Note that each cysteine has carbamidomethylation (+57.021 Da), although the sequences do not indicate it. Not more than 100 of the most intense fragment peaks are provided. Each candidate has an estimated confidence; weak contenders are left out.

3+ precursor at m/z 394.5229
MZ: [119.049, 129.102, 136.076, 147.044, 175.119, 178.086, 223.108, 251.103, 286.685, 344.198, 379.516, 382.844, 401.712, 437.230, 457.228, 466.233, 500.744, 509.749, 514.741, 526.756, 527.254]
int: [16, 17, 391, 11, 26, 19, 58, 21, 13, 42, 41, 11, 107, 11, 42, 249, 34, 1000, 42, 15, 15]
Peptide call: YSEDREQVR - firm
Mods: none; Molecular formula: C48H76N16O19; Precursor error: -0.3 ppm
Peak identities:
m/z 136.076: imm. Y
m/z 175.119: y1
m/z 223.108: a2
m/z 251.103: b2
m/z 344.198: y5 2+
m/z 401.712: y6 2+
m/z 457.228: y7-H2O 2+
m/z 466.233: y7 2+
m/z 500.744: y8-H2O 2+
m/z 509.749: y8 2+

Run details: Sample details: run type: standard. Tandem mass spectra were obtained by HCD. Origin: chemical peptide synthesis.